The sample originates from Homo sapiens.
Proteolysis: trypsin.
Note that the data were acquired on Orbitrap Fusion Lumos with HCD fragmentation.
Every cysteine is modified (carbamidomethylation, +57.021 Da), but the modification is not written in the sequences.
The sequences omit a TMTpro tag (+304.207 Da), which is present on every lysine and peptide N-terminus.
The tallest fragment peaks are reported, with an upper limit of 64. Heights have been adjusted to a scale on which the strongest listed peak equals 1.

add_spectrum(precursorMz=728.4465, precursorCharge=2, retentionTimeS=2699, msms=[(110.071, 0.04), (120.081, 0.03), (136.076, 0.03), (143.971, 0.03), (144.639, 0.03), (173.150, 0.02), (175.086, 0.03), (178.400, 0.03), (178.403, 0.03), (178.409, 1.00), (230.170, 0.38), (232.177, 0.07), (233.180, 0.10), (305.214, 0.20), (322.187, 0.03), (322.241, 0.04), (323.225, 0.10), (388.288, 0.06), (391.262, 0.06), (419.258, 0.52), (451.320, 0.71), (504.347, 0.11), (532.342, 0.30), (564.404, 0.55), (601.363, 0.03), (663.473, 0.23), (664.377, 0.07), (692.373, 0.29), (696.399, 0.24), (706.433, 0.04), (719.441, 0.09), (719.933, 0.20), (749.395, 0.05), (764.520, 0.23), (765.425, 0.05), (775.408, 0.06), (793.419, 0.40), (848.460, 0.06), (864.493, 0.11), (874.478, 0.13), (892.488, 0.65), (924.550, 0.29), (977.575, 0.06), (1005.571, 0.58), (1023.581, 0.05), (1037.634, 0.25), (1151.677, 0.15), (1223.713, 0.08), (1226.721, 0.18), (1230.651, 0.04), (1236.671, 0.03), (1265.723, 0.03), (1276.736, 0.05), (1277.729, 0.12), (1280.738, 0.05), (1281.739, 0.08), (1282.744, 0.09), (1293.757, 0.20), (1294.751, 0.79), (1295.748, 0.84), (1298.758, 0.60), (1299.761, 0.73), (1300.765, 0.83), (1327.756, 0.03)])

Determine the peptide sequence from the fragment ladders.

From precursor m/z 728.4465 and charge 2+, the neutral mass comes to 1454.878 Da.

The y-ion series, read from the C-terminus, with a start of 19.018 (water plus a proton):
y1 451.320: +432.302 = K(+304.21)
y2 564.404: +113.084 = L/I
y3 663.473: +99.069 = V
y4 764.520: +101.047 = T
y5 924.550: +160.030 = C(+57.02)
y6 1037.634: +113.084 = L/I
Spacing between the final y ion and MH+: 418.25 = N with the terminal +304.21

For the b series, read from the N-terminus and start from a proton (1.007):
b1 419.258: +418.251 = N with the terminal +304.21
b2 532.342: +113.084 = L/I
b3 692.373: +160.031 = C(+57.02)
b4 793.419: +101.046 = T
b5 892.488: +99.069 = V
b6 1005.571: +113.083 = L/I
The gap from the last b ion to the whole peptide (MH+, less water) is 432.30, which corresponds to K(+304.21)

The matched peptide reads NLCTVLK and has a calculated mass of 1454.878 Da. Note that the steps do not separate L from I.

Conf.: 99%
Peak labels: y1 451.32 | b5 892.49 | b6 1005.57 | y2 564.40 | b1 419.26 | b4 793.42 | b2 532.34 | b3 692.37 | y5 924.55 | y6 1037.63 | y4 764.52 | y3 663.47 | p-NH3²⁺ 719.93 | cleaved tag 305.21 | b5-H2O 874.48 | a2 504.35 | a5 864.49 | p-H2O²⁺ 719.44 | a3 664.38 | b4-H2O 775.41 | a6 977.58 | a1 391.26 | a4 765.43